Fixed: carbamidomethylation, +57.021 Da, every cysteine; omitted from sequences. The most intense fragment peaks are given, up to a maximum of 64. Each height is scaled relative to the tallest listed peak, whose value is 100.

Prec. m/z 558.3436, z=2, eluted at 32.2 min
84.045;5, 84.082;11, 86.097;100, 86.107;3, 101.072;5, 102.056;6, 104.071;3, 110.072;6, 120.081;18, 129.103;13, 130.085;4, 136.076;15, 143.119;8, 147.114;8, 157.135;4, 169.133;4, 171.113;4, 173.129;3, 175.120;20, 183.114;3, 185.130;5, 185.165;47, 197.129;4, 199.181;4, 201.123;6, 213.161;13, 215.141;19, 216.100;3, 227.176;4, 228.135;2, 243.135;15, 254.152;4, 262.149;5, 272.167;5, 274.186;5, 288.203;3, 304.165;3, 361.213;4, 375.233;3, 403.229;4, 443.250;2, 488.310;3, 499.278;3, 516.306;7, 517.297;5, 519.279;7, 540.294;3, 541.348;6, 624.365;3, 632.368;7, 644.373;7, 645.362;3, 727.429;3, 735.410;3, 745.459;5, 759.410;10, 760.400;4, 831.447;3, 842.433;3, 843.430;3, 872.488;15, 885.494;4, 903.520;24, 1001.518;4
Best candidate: VIGTLLGTVDK
How sure: very high, 99%
PTMs: none | Chemical formula: C50H90N12O16 | Theoretical neutral mass: 1114.6598 Da | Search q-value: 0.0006 | From protein: Eukaryotic translation initiation factor 3 subunit F (EIF3F, O00303) | Location: 116-126 | Species: Homo sapiens | Neutral mass: 1114.673 Da | Order not fixed by the main ion series: V1-I2, G3-T4, G7-T8, V9-D10
Explained peaks: y1 = 147.114; y3 = 361.213; y5 = 519.279; y6 = 632.368; y7 = 745.459; y9 = 903.520; b2 = 213.161; y1-H2O = 129.103; y1-NH3 = 130.085; y7-H2O = 727.429; y9-H2O = 885.494; y9-H2O(2+) = 443.250; a2 = 185.165; IG-CO internal = 143.119; IG internal = 171.113; TV-CO internal = 173.129; TV-H2O internal = 183.114; TL-H2O internal = 197.129; LL-CO internal = 199.181; TV internal = 201.123; TL internal = 215.141; LL internal = 227.176; imm K-NH3 = 84.082; imm L/I = 86.097

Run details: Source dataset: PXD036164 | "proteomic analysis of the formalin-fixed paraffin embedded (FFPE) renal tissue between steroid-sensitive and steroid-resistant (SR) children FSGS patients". In terms of species, the sample is from Homo sapiens. Sample details: material: kidney biopsy, formalin-fixed paraffin-embedded; clinical group: focal segmental glomerulosclerosis (children). The digest was prepared with trypsin. Spectra were recorded on Q Exactive HF using HCD fragmentation.